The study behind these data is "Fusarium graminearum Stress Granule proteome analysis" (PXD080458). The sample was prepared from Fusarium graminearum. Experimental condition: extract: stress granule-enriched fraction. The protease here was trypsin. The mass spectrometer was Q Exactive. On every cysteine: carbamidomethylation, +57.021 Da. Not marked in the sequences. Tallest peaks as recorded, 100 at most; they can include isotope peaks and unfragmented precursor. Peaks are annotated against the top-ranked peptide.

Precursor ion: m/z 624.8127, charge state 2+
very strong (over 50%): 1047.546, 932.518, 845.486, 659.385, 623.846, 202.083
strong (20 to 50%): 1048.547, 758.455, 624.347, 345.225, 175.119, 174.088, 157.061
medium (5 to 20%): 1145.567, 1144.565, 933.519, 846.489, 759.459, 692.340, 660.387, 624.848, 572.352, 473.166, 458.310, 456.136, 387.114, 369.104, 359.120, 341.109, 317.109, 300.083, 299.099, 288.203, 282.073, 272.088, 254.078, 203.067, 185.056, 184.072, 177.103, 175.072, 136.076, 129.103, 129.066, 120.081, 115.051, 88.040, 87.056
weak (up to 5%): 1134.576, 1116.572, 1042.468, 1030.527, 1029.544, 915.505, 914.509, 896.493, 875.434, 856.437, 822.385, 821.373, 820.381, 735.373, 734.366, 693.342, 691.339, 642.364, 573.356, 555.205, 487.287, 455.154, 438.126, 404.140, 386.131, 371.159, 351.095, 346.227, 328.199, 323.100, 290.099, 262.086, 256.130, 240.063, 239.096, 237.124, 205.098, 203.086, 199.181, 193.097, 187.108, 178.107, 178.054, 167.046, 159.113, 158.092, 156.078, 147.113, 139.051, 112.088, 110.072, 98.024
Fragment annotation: y1 +R (175.119) | y2 +I (288.203) | y3 +G (345.225) | y4 +I (458.310) | y5 +N (572.352) | y6 +S (659.385) | y7 +V (758.455) | y8 +S (845.486) | y9 +S (932.518) | y10 +D (1047.546) | y11 +S (1134.576) | b2 +NS (202.083) | b3 +D (317.109) | b4 +S (404.140) | y1-NH3 (158.092) | y3-NH3 (328.199) | y6-NH3 (642.364) | y9-H2O (914.509) | y10-H2O (1029.544) | y10-NH3 (1030.527) | y11-H2O (1116.572) | b2-H2O (184.072) | b2-NH3 (185.056) | b3-H2O (299.099) | b3-NH3 (300.083) | b4-H2O (386.131) | b4-NH3 (387.114) | b5-H2O (473.166) | a1 (87.056) | a2 (174.088) | SS-H2O internal (157.061) | SV-CO internal (159.113) | SS internal (175.072) | SV internal (187.108) | SD internal (203.067) | SDS-H2O internal (272.088) | SDS internal (290.099) | D immonium (88.040) | R-NH3 immonium (112.088) | b2 iso1 (203.086) | y3 iso1 (346.227) | y5 iso1 (573.356) | y6 iso1 (660.387) | y7 iso1 (759.459) | y8 iso1 (846.489) | y9-H2O iso1 (915.505) | y9 iso1 (933.519) | y10 iso1 (1048.547)
Proposed peptide: NSDSSVSNIGIR (0.99)
PTMs: none | Calculated monoisotopic mass: 1247.6106 Da | Error: +0.2 ppm | Backbone bonds with an ion: 11 of 11 | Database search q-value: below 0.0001 | Order not fixed by the main ion series: none